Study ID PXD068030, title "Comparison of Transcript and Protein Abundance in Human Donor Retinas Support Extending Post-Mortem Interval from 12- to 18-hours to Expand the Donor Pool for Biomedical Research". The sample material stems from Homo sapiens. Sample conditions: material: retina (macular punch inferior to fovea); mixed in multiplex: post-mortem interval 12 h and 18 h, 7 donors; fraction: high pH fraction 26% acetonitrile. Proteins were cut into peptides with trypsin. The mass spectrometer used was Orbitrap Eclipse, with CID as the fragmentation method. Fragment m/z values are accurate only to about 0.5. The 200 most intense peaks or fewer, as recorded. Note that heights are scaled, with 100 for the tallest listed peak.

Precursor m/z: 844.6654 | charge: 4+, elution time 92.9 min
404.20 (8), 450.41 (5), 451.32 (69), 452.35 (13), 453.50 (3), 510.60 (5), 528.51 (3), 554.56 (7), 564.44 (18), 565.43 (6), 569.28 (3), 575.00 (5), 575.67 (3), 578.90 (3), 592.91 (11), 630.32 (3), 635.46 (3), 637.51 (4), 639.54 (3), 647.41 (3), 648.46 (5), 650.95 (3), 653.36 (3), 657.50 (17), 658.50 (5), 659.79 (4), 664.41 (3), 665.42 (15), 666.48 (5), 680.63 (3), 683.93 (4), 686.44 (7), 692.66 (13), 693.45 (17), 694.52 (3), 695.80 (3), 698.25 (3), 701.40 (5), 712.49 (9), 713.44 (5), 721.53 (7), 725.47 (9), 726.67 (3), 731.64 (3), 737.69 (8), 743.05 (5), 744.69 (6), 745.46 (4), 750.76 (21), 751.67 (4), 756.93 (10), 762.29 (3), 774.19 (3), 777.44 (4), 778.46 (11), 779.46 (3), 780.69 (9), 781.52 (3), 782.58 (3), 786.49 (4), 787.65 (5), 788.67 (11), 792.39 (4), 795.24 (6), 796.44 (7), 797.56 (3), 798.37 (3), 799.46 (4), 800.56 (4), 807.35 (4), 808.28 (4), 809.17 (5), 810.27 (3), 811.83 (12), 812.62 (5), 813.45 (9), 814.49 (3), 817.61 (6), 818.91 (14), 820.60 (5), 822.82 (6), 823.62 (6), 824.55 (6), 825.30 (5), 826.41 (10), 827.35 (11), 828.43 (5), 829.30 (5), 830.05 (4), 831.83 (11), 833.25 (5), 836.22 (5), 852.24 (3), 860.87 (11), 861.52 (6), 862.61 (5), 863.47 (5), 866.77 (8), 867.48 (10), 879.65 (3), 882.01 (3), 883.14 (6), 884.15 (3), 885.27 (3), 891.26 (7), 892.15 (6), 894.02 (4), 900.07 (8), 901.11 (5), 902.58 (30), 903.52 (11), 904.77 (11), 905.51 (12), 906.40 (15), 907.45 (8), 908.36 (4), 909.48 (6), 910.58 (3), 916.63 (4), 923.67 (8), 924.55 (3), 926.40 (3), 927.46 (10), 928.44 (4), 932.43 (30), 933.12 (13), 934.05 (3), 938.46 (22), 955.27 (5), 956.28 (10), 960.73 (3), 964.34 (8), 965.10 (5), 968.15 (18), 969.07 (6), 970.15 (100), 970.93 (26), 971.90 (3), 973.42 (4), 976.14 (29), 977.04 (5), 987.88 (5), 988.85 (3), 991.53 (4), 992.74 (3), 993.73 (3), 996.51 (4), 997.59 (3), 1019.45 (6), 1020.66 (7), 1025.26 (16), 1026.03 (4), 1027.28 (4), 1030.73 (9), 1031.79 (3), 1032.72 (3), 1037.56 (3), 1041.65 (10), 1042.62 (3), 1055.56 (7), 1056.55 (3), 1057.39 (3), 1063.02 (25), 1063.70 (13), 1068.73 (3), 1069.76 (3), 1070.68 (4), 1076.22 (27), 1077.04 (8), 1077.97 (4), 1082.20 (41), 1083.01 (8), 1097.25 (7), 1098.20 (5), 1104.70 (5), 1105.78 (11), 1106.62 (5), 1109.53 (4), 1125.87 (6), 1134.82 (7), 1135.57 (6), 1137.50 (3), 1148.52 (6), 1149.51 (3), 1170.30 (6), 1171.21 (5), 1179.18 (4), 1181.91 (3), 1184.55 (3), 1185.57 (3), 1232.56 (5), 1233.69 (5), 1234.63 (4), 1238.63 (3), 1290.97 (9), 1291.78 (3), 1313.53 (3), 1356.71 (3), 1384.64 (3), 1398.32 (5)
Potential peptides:
  (+304.21)-YEDSQQEEAQYGAMFQEQLMTLK(+304.21) | 99%
Theoretical neutral mass: 3374.6296 Da | Error: +0.9 ppm | Matched intensity: 21% | Cleavages seen: 15 of 22 | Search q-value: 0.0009 | From protein: Nuclear mitotic apparatus protein 1 (NUMA1, Q14980) | Residues: 817-839 | Measured neutral mass: 3374.632 Da
Peak annotations:
m/z 451.32: y1
m/z 564.44: y2
m/z 665.42: y3
m/z 796.44: y4
m/z 932.43: y13²⁺
m/z 712.49: b3
m/z 799.46: b4
m/z 927.46: b5
m/z 1055.56: b6
m/z 1184.55: b7
m/z 1384.64: b9
m/z 902.58: b13²⁺
m/z 968.15: b14²⁺
m/z 1041.65: b15²⁺
m/z 1105.78: b16²⁺
m/z 1290.97: b19²⁺
m/z 778.46: y4-H2O
m/z 923.67: y13-H2O²⁺
m/z 452.35: y1 M+1
m/z 565.43: y2 M+1
m/z 666.48: y3 M+1
m/z 713.44: b3 M+1
m/z 797.56: y4 M+1
m/z 928.44: b5 M+1
m/z 1056.55: b6 M+1
m/z 1185.57: b7 M+1